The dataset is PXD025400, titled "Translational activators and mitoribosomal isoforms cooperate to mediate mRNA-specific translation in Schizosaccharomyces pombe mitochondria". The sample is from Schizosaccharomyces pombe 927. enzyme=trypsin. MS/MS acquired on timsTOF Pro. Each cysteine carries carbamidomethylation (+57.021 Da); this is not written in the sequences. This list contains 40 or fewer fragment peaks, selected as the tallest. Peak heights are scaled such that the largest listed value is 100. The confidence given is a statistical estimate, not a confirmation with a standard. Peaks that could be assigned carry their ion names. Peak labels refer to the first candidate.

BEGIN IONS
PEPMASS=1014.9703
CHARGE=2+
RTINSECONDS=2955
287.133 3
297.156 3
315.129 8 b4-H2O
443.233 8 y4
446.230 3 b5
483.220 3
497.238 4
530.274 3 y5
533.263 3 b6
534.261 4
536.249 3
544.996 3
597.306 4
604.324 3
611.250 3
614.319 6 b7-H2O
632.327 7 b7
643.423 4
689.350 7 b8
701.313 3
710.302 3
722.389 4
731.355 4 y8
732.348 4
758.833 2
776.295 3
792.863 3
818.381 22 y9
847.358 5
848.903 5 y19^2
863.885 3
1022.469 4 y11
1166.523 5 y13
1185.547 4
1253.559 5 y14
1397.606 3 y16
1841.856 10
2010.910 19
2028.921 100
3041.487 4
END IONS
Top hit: STGSLSVGSSGSGFSSGGSGNPR
Conf.: confident, 99%
Also possible: none in contention
Mods: none
Theoretical neutral mass: 2027.9144 Da
Matched intensity: 31%
Backbone bonds with an ion: 12 of 22
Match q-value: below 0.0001
Source protein: Protein sts5 (sts5, O74454)
Taxon: Schizosaccharomyces pombe
Measured neutral mass: 2027.926 Da